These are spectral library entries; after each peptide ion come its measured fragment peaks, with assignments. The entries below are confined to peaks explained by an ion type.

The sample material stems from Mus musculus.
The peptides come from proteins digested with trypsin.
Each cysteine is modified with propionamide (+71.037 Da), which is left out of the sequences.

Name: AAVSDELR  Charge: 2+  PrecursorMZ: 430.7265
72.081 49% (imm(V)), 84.045 4% (imm(E-H2O)), 86.097 100% (imm(L/I)), 115.087 20% (a2),
143.081 18% (b2), 175.119 13% (y1), 288.203 6% (y2), 417.246 5% (y3),
532.269 5% (y4), 619.301 24% (y5), 718.369 7% (y6)
Assignment confidence: 0.99

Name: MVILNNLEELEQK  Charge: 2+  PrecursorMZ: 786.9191
129.102 15% (y1-H2O), 130.087 5% (y1-NH3), 147.112 10% (y1), 199.180 12% (int. IL-CO),
203.121 69% (a2), 227.174 9% (int. IL), 231.116 100% (b2), 258.145 6% (y2-NH3),
275.172 10% (y2), 342.177 6% (int. LNN), 344.200 34% (b3), 386.204 8% (y3-H2O),
404.211 6% (y3), 455.262 4% (int. ILNN), 517.296 6% (y4), 646.339 13% (y5),
775.377 17% (y6), 888.471 9% (y7), 1002.501 13% (y8), 1116.552 31% (y9),
1229.632 24% (y10), 1342.712 14% (y11)
Assignment confidence: 0.99

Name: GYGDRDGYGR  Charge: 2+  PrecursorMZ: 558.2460
112.087 19% (imm(R-NH3)), 136.075 61% (imm(Y)), 158.092 16% (y1-NH3), 175.119 58% (y1),
193.097 100% (a2), 215.113 10% (y2-NH3), 221.092 20% (b2), 232.140 8% (y2),
362.179 58% (y6²⁺), 448.203 6% (y8²⁺), 452.224 47% (y4), 521.225 6% (y9-NH3²⁺),
549.239 19% (b5), 549.734 26% (prec-NH3²⁺), 567.248 23% (y5), 664.264 37% (b6),
878.371 29% (y8-NH3), 941.365 12% (b9)
Assignment confidence: 0.99

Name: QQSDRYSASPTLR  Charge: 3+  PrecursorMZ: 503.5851
136.075 100% (imm(Y)), 175.119 55% (y1), 240.098 34% (b2-NH3), 243.655 37% (y4²⁺),
288.204 18% (y2), 447.742 17% (y8²⁺), 468.290 16% (y4-H2O), 486.306 72% (y4),
497.582 64% (prec-H2O³⁺), 573.330 30% (y5), 602.274 16% (b11-H2O²⁺), 626.814 56% (y11²⁺)
Assignment confidence: 0.99

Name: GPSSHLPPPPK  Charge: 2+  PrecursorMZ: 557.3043
84.081 47% (imm(K-NH3)), 86.096 57% (imm(L/I)), 110.071 20% (imm(H)), 127.086 27% (a2),
129.102 86% (y1-H2O), 130.086 26% (y1-NH3), 147.113 64% (y1), 155.081 26% (b2),
226.154 23% (y2-H2O), 244.165 83% (y2), 268.165 28% (y5²⁺), 292.164 19% (int. PPP),
338.671 32% (b7²⁺), 341.218 85% (y3), 387.200 64% (b8²⁺), 438.265 38% (y4),
466.197 22% (b5), 480.260 18% (y9²⁺), 535.325 100% (y5), 551.293 21% (a6),
579.280 40% (b6), 676.328 38% (b7)
Assignment confidence: 0.99